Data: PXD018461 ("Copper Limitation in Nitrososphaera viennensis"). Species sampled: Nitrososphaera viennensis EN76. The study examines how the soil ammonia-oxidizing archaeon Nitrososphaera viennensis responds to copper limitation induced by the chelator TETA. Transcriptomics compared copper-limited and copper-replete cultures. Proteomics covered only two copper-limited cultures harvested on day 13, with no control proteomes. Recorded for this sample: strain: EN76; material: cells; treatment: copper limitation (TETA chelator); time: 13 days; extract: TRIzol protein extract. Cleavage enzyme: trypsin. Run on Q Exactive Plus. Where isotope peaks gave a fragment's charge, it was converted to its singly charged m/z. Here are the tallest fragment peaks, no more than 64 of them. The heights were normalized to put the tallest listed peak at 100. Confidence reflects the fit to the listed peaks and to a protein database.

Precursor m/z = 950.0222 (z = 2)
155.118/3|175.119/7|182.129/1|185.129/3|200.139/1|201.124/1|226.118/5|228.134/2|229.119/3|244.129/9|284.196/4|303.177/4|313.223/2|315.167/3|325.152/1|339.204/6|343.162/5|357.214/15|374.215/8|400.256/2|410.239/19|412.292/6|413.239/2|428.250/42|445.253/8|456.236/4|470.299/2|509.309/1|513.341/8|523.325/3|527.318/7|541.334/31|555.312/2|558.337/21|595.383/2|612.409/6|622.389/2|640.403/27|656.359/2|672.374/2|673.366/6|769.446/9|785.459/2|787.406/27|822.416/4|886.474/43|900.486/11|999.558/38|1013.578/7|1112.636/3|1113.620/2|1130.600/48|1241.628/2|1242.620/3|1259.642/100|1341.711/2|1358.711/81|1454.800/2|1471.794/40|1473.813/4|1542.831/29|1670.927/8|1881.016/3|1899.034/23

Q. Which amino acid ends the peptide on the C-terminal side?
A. That is arginine (R).

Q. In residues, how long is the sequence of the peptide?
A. The peptide is 17 residues long.

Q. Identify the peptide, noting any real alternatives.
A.
#1 LDKALVEMIVNDLAAQR	99%

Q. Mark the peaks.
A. y1 at 175.119, int(AL) at 185.129, int(KA) at 200.139, a2 at 201.124, b2 at 229.119, int(DK) at 244.129, int(ALV) at 284.196, y2 at 303.177, int(KAL) at 313.223, int(DKA) at 315.167, b3-H2O at 339.204, int(NDL) at 343.162, b3 at 357.214, y3 at 374.215, a4 at 400.256, b4-H2O at 410.239, int(KALV) at 412.292, int(ALVE) at 413.239, b4 at 428.250, y4 at 445.253, a5 at 513.341, b5-H2O at 523.325, b5 at 541.334, y5 at 558.337, a6 at 612.409, b6-H2O at 622.389, b6 at 640.403, y6 at 673.366, b7 at 769.446, y7 at 787.406, y8 at 886.474, b8 at 900.486, y9 at 999.558, b9 at 1013.578, b10 at 1112.636, y10 at 1130.600, y11-H2O at 1241.628, y11-NH3 at 1242.620, y11 at 1259.642, b12 at 1341.711, y12 at 1358.711, b13 at 1454.800, y13 at 1471.794, y14 at 1542.831, y15 at 1670.927, precursor at 1899.034